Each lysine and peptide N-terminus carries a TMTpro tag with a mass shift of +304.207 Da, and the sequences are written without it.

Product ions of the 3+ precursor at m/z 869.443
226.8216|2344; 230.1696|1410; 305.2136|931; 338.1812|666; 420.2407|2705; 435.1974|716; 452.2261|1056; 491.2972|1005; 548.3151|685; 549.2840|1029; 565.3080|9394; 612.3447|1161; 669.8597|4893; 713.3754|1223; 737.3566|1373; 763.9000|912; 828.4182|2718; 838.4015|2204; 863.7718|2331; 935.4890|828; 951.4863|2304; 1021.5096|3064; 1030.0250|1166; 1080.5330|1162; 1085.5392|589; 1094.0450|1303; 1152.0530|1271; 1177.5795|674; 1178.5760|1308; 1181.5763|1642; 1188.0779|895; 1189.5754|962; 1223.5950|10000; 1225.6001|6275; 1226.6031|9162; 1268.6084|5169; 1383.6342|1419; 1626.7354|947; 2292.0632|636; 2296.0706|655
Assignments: 338.1812: y2 +YR; 452.2261: y3 +N; 565.3080: y4 +I; 737.3566: y6 +GD; 838.4015: y7 +T; 951.4863: y8 +L; 1080.5330: y9 +E; 1181.5763: y10 +T; 1268.6084: y11 +S; 1383.6342: y12 +D; 1094.0450: y16++; 420.2407: b1 +D; 549.2840: b2 +E; 491.2972: b3++ +K; 548.3151: b4++ +N; 612.3447: b5++ +Q; 669.8597: b6++ +D; 713.3754: b7++ +S; 763.9000: b8++ +T; 828.4182: b9++ +E; 935.4890: b11++ +LT; 1021.5096: b13++ +GD; 435.1974: y3-NH3; 1085.5392: y16-NH3++; 863.7718: precursor-NH3+++; 305.2136: tag ion
Suggested sequence: DEKNQDSTELTGDINYR
Confidence in the match: confident
Modifications: only the fixed ones; Formula: C97[13C]14H178N26[15N]4O41; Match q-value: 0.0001; Protein: Serine protein kinase (prkA, Q6MR70); Organism: Bdellovibrio bacteriovorus; Residues the ladder does not order: G12-D13, Y16-R17

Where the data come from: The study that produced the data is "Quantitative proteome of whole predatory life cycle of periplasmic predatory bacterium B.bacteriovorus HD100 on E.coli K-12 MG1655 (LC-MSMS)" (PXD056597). In terms of species, the sample is from Bdellovibrio bacteriovorus HD100. Conditions of this sample: strain: HD100 and K-12 MG1655; material: cell pellet; genotype: wild type; medium: Ca/HEPES buffer. Digestion enzyme: trypsin. MS instrument: Orbitrap Fusion Lumos.